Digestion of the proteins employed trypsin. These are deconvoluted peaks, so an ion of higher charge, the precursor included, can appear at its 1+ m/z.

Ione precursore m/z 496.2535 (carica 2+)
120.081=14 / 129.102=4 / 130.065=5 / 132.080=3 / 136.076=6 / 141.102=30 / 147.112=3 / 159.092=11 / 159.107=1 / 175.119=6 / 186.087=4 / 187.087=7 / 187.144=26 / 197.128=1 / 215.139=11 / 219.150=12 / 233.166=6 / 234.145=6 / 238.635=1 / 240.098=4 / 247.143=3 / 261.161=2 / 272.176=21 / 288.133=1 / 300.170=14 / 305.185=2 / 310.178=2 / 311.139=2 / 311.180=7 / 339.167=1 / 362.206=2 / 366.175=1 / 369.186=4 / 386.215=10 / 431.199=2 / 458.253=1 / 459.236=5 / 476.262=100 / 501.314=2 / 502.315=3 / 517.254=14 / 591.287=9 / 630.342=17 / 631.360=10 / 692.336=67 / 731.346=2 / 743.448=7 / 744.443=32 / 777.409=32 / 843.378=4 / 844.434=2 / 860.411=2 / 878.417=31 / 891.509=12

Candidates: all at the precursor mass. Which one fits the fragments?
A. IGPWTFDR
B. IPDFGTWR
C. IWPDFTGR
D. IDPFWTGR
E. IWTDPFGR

(E)

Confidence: confident, 98%
Peak identities: 120.081 -> Imm-F, 159.092 -> Imm-W, 175.119 -> y1, 238.635 -> y4++, 272.176 -> a2, 288.133 -> internal-WT, 300.170 -> b2, 431.199 -> y7-NH3++, 458.253 -> y4-H2O, 459.236 -> y4-NH3, 476.262 -> y4, 591.287 -> y5, 692.336 -> y6, 860.411 -> y7-H2O, 878.417 -> y7